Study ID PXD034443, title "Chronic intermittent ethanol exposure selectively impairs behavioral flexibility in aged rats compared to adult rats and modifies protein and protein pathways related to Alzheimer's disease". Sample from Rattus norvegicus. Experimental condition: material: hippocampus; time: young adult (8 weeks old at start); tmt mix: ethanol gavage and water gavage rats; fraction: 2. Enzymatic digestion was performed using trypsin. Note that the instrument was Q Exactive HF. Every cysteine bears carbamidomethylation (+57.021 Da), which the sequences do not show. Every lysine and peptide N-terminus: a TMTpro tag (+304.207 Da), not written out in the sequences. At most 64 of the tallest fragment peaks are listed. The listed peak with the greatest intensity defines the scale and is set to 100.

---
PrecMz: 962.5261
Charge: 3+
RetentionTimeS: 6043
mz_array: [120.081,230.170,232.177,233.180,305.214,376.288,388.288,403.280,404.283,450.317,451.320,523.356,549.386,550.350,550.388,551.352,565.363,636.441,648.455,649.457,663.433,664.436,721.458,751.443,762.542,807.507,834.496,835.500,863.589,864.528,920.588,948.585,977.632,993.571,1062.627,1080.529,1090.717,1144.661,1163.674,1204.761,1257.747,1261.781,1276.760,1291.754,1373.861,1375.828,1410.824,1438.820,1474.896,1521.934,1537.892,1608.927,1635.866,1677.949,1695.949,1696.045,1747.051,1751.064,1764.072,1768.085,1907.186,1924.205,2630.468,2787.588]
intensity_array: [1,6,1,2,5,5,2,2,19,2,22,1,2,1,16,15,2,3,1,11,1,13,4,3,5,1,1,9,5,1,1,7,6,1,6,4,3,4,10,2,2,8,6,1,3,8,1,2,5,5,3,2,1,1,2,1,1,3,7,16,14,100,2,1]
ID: S[Phospho]LKEENFVASVELWNK
Probability correct: 0.90
Modified residues: phosphorylation on S1
Calculated monoisotopic mass: 2884.5557 Da
Intensity explained: 12%
Bonds covered: 6 of 15
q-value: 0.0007
Measured neutral mass: 2884.556 Da
Order not shown by the fragments: S1-V8, A9-V11
Peak annotations: 120.08 is imm F, 305.21 is intact tag, 451.32 is y1, 565.36 is y2, 751.44 is y3, 864.53 is y4, 993.57 is y5, 1291.75 is b6-H3PO4, 1438.82 is b7-H3PO4, 1537.89 is b8-H3PO4, 1608.93 is b9-H3PO4, 1635.87 is b8, 1695.95 is b10-H3PO4